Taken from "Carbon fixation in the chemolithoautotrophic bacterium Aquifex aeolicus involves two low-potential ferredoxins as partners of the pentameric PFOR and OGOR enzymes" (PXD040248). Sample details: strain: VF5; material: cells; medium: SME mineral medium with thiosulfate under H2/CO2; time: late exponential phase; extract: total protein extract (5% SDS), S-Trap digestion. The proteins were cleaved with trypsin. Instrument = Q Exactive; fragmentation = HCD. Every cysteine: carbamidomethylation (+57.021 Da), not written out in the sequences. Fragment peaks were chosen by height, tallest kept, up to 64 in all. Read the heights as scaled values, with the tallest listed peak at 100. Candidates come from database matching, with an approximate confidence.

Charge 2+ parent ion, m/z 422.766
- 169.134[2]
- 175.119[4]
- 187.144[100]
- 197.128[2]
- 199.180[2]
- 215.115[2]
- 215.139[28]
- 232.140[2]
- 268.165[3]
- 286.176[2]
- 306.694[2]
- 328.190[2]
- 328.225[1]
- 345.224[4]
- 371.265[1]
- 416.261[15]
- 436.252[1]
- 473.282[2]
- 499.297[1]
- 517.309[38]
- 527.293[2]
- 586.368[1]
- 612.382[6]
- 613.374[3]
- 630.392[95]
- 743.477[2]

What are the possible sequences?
{"TILTAIGR": 0.99}

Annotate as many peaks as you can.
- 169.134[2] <?>
- 175.119[4] <y1>
- 187.144[100] <a2>
- 197.128[2] <b2-18>
- 199.180[2] <?>
- 215.115[2] <y2-17>
- 215.139[28] <b2>
- 232.140[2] <y2>
- 268.165[3] <internal LTA-18>
- 286.176[2] <internal LTA>
- 306.694[2] <y6-18^2>
- 328.190[2] <?>
- 328.225[1] <b3>
- 345.224[4] <y3>
- 371.265[1] <?>
- 416.261[15] <y4>
- 436.252[1] <?>
- 473.282[2] <?>
- 499.297[1] <y5-18>
- 517.309[38] <y5>
- 527.293[2] <?>
- 586.368[1] <?>
- 612.382[6] <y6-18>
- 613.374[3] <?>
- 630.392[95] <y6>
- 743.477[2] <y7>